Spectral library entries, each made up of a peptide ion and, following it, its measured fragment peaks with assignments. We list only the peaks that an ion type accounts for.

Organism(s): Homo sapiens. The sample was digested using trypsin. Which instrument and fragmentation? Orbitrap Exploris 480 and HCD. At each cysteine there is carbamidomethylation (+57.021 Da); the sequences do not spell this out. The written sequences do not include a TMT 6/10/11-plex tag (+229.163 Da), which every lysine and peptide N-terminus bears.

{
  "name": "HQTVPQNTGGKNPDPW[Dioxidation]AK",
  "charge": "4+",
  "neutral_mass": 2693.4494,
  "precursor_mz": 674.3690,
  "mass_to_charge": [110.07, 198.12, 226.12, 230.17, 248.15, 289.67, 298.67, 316.13, 339.20, 339.24, 340.16, 367.23, 376.28, 381.72, 447.31, 495.29, 568.34, 578.33, 586.35, 596.33, 665.38, 667.41, 677.39, 695.40, 744.43, 762.43, 780.43, 830.95, 887.98, 888.48, 967.02, 974.51],
  "RelativeIntensity": [92, 79, 259, 511, 136, 381, 290, 86, 52, 53, 130, 286, 322, 76, 999, 267, 105, 244, 73, 692, 140, 223, 164, 737, 165, 824, 102, 64, 68, 81, 90, 92],
  "ann": ["immonium H", "internal PQ-CO", "internal PQ", "whole tag", "b(2)++", "b(3)-H2O++", "b(3)++", "internal PW[Dioxidation]", "b(4)-H2O++", "a(1)", "internal PQN", "b(1)", "y(1)", "y(4)++", "y(2)", "b(2)", "a(3)", "b(3)-H2O", "internal GGKN", "b(3)", "y(3)", "a(4)", "b(4)-H2O", "b(4)", "y(4)-H2O", "y(4)", "y(10)++", "y(11)++", "y(12)++", "y(12)++ isotope", "b(14)++", "y(6)"]
}
Probability correct: 90%

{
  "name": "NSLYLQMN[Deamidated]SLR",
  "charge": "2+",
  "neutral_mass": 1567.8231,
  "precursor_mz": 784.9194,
  "mass_to_charge": [112.09, 136.08, 158.09, 173.13, 175.12, 201.12, 230.17, 242.15, 271.18, 288.20, 316.22, 344.21, 375.23, 403.25, 431.25, 473.23, 516.34, 544.33, 621.30, 679.40, 690.37, 707.39, 749.37, 775.91, 776.41, 820.48, 862.44, 948.54, 1025.51, 1079.58, 1138.60, 1177.57, 1194.60, 1225.63, 1281.64],
  "RelativeIntensity": [89, 238, 127, 94, 627, 82, 999, 53, 54, 59, 93, 209, 737, 126, 292, 62, 121, 437, 78, 104, 53, 643, 115, 90, 191, 414, 160, 295, 265, 50, 139, 50, 248, 238, 97],
  "ann": ["immonium R-NH3", "immonium Y", "y(1)-NH3", "internal SL-CO", "y(1)", "internal SL", "whole tag", "internal LQ", "y(2)-NH3", "y(2)", "a(1)", "b(1)", "y(3)", "a(2)", "b(2)", "y(4)-NH3", "a(3)", "b(3)", "y(5)", "a(4)", "b(4)-NH3", "b(4)", "y(6)", "prec-H2O++", "prec-NH3++", "b(5)", "y(7)", "b(6)", "y(8)", "b(7)", "y(9)", "b(8)-NH3", "b(8)", "y(10)", "b(9)"]
}
Probability correct: 99%

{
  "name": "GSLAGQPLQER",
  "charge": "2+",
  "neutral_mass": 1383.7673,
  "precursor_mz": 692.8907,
  "mass_to_charge": [112.09, 158.09, 175.12, 183.15, 186.09, 211.14, 230.17, 257.13, 258.11, 259.20, 287.13, 287.19, 339.20, 346.23, 354.18, 374.22, 415.19, 432.22, 459.31, 487.31, 558.34, 615.37, 625.33, 642.36, 683.88, 684.38, 715.43, 743.42, 827.43, 840.48, 898.47, 925.57, 953.56, 1011.55, 1081.62, 1098.58, 1210.65],
  "RelativeIntensity": [74, 135, 640, 111, 80, 76, 464, 74, 56, 52, 45, 135, 160, 88, 48, 232, 77, 46, 114, 311, 444, 261, 244, 336, 77, 89, 393, 999, 208, 46, 288, 74, 149, 161, 90, 136, 154],
  "ann": ["immonium R-NH3", "y(1)-NH3", "y(1)", "internal PL-CO", "internal GQ", "internal PL", "whole tag", "internal AGQ", "internal QE", "a(1)", "y(2)-NH3", "b(1)", "internal QPL", "a(2)", "internal AGQP", "b(2)", "y(3)-NH3", "y(3)", "a(3)", "b(3)", "b(4)", "b(5)", "y(5)-NH3", "y(5)", "prec-H2O++", "prec-NH3++", "a(6)", "b(6)", "y(7)", "b(7)", "y(8)", "a(8)", "b(8)", "y(9)", "b(9)", "y(10)", "b(10)"]
}
Probability correct: 99%

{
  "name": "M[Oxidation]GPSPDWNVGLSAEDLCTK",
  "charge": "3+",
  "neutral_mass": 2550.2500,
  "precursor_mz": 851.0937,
  "mass_to_charge": [133.04, 159.09, 230.17, 240.13, 258.15, 316.11, 376.28, 403.15, 477.32, 513.21, 554.31, 618.31, 637.35, 750.44, 766.39, 830.39, 865.47, 952.48, 994.51, 1065.54, 1066.52, 1130.52, 1152.58, 1165.58, 1286.61, 1322.67],
  "RelativeIntensity": [80, 480, 999, 78, 78, 80, 638, 94, 469, 164, 124, 679, 645, 391, 318, 694, 303, 104, 246, 207, 313, 363, 276, 120, 96, 185],
  "ann": ["immonium C(cam)", "immonium W", "whole tag", "internal GLS-H2O", "internal GLS", "internal AED", "y(1)", "internal SAED", "y(2)", "internal PDWN", "b(4)-CH4SO", "b(4)", "y(3)", "y(4)", "b(6)-CH4SO", "b(6)", "y(5)", "b(7)-CH4SO", "y(6)", "y(7)", "b(8)-CH4SO", "b(8)", "y(8)", "b(9)-CH4SO", "b(10)", "y(10)"]
}
Probability correct: 85%
Competing matches: MGP[Oxidation]SPDWNVGLSAEDLCTK 10%